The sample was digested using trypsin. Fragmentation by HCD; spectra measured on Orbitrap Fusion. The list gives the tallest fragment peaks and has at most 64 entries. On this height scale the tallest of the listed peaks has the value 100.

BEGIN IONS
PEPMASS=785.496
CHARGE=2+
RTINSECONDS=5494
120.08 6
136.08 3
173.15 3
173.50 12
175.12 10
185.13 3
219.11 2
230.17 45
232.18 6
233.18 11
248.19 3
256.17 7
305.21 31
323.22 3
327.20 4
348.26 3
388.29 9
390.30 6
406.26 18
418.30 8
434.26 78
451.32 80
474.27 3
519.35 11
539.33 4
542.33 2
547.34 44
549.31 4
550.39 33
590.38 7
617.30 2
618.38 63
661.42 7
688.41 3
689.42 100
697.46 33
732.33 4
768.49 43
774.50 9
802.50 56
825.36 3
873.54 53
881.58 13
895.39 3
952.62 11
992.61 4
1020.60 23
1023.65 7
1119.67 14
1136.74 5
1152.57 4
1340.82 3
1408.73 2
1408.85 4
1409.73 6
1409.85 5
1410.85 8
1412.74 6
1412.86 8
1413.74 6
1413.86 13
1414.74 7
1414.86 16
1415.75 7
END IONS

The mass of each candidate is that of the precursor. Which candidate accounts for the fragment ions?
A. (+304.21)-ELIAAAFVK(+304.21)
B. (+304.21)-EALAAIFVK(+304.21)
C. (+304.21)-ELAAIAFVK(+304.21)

The answer is C. How many b and y ions match? 12 for A, 12 for B and 16 for C.

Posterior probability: 99%
Interpreted peaks: 120.08 [imm F]; 185.13 [internal LA]; 219.11 [internal AF]; 256.17 [internal LAA]; 305.21 [whole tag]; 327.20 [internal AAIA]; 406.26 [a1]; 434.26 [b1]; 451.32 [y1]; 519.35 [a2]; 547.34 [b2]; 550.39 [y2]; 590.38 [a3]; 618.38 [b3]; 661.42 [a4]; 689.42 [b4]; 697.46 [y3]; 768.49 [y4]; 774.50 [a5]; 802.50 [b5]; 873.54 [b6]; 881.58 [y5]; 952.62 [y6]; 992.61 [a7]; 1020.60 [b7]; 1023.65 [y7]; 1119.67 [b8]; 1136.74 [y8]